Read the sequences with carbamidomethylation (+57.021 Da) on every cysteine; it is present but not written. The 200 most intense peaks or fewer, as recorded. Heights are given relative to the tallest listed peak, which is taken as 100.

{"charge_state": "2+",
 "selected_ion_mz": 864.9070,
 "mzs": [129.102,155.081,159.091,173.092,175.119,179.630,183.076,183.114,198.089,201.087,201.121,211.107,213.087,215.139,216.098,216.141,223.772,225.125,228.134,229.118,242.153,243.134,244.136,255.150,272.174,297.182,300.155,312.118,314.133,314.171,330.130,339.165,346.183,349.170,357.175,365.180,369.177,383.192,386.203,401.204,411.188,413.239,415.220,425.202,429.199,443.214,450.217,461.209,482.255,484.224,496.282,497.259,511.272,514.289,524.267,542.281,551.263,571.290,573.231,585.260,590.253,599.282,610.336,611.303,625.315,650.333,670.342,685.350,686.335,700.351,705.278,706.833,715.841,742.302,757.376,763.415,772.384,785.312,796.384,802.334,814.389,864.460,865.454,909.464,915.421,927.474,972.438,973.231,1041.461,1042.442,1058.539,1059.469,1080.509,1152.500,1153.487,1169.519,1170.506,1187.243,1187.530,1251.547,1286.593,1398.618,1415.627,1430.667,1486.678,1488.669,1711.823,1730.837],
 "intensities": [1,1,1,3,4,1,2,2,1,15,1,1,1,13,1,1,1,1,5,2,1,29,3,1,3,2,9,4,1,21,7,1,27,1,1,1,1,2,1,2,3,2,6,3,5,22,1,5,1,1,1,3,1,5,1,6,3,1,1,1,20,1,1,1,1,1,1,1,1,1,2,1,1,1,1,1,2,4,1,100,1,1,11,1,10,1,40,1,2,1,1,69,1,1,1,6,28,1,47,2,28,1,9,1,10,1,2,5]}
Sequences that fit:
1) LEAEVQSGLPDEDGNR | 99%
Modifications: none; Calculated mass: 1727.7962 Da; Precursor mass error: +1.9 ppm; Backbone bonds with an ion: 13 of 15; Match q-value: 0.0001; Order taken from the database: L1-E2, G14-N15
Fragment ions: 173.092 int EA-28, 175.119 y_1, 183.076 int EA-18, 198.089 int QS-18, 201.087 int EA, 201.121 int EV-28, 211.107 int EV-18, 213.087 int PD, 215.139 a_2, 216.098 int QS, 216.141 a_2 iso1, 225.125 b_2-18, 228.134 int VQ, 229.118 int EV, 243.134 b_2, 244.136 b_2 iso1, 300.155 int AEV, 312.118 int EAE-18, 314.171 b_3, 330.130 int EAE, 339.165 int EVQ-18, 346.183 y_3, 357.175 int EVQ, 383.192 int GLPD, 386.203 int QSGL, 415.220 a_4, 425.202 b_4-18, 429.199 int EAEV, 443.214 b_4, 461.209 y_4, 514.289 a_5, 524.267 b_5-18, 542.281 b_5, 573.231 y_5-17, 585.260 y_11-18^2, 590.253 y_5, 670.342 b_6, 705.278 y_6, 757.376 b_7, 785.312 y_7-17, 796.384 b_8-18, 802.334 y_7, 814.389 b_8, 909.464 b_9-18, 915.421 y_8, 927.474 b_9, 972.438 y_9, 1041.461 y_10-18, 1042.442 y_10-17, 1059.469 y_10, 1169.519 y_11-18, 1170.506 y_11-17, 1187.530 y_11, 1286.593 y_12, 1398.618 y_13-17, 1415.627 y_13, 1486.678 y_14

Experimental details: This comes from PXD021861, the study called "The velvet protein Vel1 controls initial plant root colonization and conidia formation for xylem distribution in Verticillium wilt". Species sampled: Verticillium dahliae JR2. Sample details: strain: JR2; material: mycelium; medium: potato dextrose medium; time: 72 h growth; extract: GFP-Trap affinity pull-down. Peptides were produced with trypsin as the protease. Data acquired on Q Exactive HF. Fragment m/z values are singly charged equivalents where a charge could be assigned, and as recorded otherwise.